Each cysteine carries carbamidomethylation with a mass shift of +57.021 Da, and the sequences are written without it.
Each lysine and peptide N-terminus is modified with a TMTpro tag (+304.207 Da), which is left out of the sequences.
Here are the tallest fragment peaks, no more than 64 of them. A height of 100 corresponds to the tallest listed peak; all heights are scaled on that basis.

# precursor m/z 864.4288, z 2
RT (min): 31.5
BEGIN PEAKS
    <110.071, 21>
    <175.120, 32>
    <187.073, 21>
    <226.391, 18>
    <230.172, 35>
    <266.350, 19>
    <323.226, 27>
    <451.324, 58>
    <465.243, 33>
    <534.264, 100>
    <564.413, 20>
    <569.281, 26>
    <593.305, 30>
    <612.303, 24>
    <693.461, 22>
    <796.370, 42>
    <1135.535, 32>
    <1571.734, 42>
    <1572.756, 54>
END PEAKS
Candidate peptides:
* CQPIEFDSTGNR | very likely, 90%
Modifications: only the fixed ones
Intensity explained: 41%
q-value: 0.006
Protein match: Integrin alpha-V (Itgav, P43406)
Location: 97-108
Protein's organism: Mus musculus
Measured neutral mass: 1726.843 Da
What each peak is: 534.264 -> y5; 796.370 -> y7; 465.243 -> b1; 1135.535 -> y10; 175.120 -> y1; 593.305 -> b2

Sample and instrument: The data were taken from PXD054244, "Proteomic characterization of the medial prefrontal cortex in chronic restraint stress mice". The sample material stems from Mus musculus. Experimental condition: material: medial prefrontal cortex. Enzymatic digestion was performed using trypsin. Measurements were performed with Orbitrap Fusion Lumos as the instrument.